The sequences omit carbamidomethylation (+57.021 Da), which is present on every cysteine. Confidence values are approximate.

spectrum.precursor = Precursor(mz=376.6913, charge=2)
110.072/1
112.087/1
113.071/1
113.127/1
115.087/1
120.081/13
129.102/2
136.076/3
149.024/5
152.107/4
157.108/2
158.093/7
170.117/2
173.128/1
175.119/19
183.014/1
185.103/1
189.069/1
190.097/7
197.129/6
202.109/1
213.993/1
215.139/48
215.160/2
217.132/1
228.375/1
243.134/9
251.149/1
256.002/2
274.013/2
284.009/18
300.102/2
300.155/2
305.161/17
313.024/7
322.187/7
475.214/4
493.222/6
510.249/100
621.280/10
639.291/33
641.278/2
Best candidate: LEGMFR (confidence 98%)
Formula: C33H53N9O9S
Calculated mass: 751.3687 Da
Matched intensity: 77%
Backbone bonds with an ion: 5 of 5
Observed mass: 751.368 Da
Residues the ladder does not order: none
Peaks accounted for:
110.072/1 unassigned
112.087/1 imm(R-NH3)
113.071/1 unassigned
113.127/1 unassigned
115.087/1 unassigned
120.081/13 imm(F)
129.102/2 unassigned
136.076/3 unassigned
149.024/5 unassigned
152.107/4 unassigned
157.108/2 y_1-H2O
158.093/7 y_1-NH3
170.117/2 unassigned
173.128/1 unassigned
175.119/19 y_1
183.014/1 unassigned
185.103/1 unassigned
189.069/1 internal-GM
190.097/7 unassigned
197.129/6 unassigned
202.109/1 unassigned
213.993/1 unassigned
215.139/48 a_2
215.160/2 unassigned
217.132/1 unassigned
228.375/1 unassigned
243.134/9 b_2
251.149/1 unassigned
256.002/2 unassigned
274.013/2 unassigned
284.009/18 unassigned
300.102/2 unassigned
300.155/2 b_3
305.161/17 y_2-NH3
313.024/7 unassigned
322.187/7 y_2
475.214/4 unassigned
493.222/6 y_4-NH3
510.249/100 y_4
621.280/10 y_5-H2O
639.291/33 y_5
641.278/2 unassigned

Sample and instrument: Organism(s): Homo sapiens. Fragmentation technique: HCD.